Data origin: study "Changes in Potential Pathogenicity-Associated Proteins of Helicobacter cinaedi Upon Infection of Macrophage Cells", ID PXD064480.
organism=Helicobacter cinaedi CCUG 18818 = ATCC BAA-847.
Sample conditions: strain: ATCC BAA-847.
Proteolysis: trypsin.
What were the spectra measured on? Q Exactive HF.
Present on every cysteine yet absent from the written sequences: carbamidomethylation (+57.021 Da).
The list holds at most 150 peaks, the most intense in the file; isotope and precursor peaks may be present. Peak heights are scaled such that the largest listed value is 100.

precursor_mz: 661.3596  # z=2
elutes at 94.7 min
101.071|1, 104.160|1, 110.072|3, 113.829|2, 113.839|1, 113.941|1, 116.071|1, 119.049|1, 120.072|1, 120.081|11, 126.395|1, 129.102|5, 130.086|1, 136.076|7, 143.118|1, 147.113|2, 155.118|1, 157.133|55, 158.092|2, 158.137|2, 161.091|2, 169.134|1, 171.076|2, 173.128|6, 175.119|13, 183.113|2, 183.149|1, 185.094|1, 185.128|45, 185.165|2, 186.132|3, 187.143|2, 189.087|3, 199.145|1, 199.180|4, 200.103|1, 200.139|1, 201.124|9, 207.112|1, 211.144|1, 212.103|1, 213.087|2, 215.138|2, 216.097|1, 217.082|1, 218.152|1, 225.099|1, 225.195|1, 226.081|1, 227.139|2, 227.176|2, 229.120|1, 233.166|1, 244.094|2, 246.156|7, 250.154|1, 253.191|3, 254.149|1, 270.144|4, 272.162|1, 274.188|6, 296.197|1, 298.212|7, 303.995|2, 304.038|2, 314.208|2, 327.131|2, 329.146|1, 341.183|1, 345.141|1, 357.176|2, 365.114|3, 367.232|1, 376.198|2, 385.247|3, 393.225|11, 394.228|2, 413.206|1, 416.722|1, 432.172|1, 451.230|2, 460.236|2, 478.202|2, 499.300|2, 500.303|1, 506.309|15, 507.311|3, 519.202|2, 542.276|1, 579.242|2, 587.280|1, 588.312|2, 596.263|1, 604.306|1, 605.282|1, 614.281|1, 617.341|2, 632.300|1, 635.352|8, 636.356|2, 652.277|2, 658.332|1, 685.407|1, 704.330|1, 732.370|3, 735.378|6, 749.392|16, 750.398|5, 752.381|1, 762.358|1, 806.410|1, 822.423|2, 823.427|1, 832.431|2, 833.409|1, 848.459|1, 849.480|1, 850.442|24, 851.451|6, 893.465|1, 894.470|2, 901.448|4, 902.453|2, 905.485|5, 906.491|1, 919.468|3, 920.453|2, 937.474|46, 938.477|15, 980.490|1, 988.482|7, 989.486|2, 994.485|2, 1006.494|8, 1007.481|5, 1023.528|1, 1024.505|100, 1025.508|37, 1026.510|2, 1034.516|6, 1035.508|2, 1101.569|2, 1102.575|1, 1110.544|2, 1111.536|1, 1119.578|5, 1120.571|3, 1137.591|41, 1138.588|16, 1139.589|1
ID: ALLSSTNELFAR (firm, 99%)
Mods: none
Chemical formula: C58H96N16O19
Calculated mass: 1320.7038 Da
Mass error: +0.7 ppm
Share of listed intensity explained: 77%
Backbone bonds with an ion: 10 of 11
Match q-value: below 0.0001
Protein match: HdrB-like C-terminal domain-containing protein (HCBAA847_0999, A0AAI8MIQ8)
Residues: 14-25
Precursor neutral mass: 1320.705 Da
Annotation: 120.081: imm(F) | 157.133: a2+ | 158.092: y1-NH3+ | 158.137: a2+ isotope | 161.091: int(ST-CO) | 171.076: int(ST-H2O) | 173.128: int(LS-CO) | 175.119: y1+ | 183.113: int(LS-H2O) | 185.128: b2+ | 186.132: b2+ isotope | 189.087: int(ST) | 199.180: int(LL-CO) | 201.124: int(LS) | 216.097: int(TN) | 226.081: int(NE-H2O) | 227.176: int(LL) | 244.094: int(NE) | 246.156: y2+ | 296.197: int(LLS-H2O) | 298.212: b3+ | 314.208: int(LLS) | 327.131: int(TNE-H2O) | 345.141: int(TNE) | 357.176: int(NEL) | 367.232: b4-H2O+ | 376.198: y3-NH3+ | 385.247: b4+ | 393.225: y3+ | 394.228: y3+ isotope | 416.722: y7-H2O++ | 432.172: int(STNE) | 460.236: y8-H2O++ | 506.309: y4+ | 507.311: y4+ isotope | 617.341: y5-H2O+ | 635.352: y5+ | 636.356: y5+ isotope | 732.370: y6-NH3+ | 749.392: y6+ | 750.398: y6+ isotope | 832.431: y7-H2O+ | 833.409: y7-NH3+ | 850.442: y7+ | 851.451: y7+ isotope | 919.468: y8-H2O+ | 920.453: y8-NH3+ | 937.474: y8+ | 938.477: y8+ isotope | 1006.494: y9-H2O+ | 1007.481: y9-NH3+ | 1024.505: y9+ | 1025.508: y9+ isotope | 1026.510: y9+ 2nd isotope | 1119.578: y10-H2O+ | 1137.591: y10+ | 1138.588: y10+ isotope | 1139.589: y10+ 2nd isotope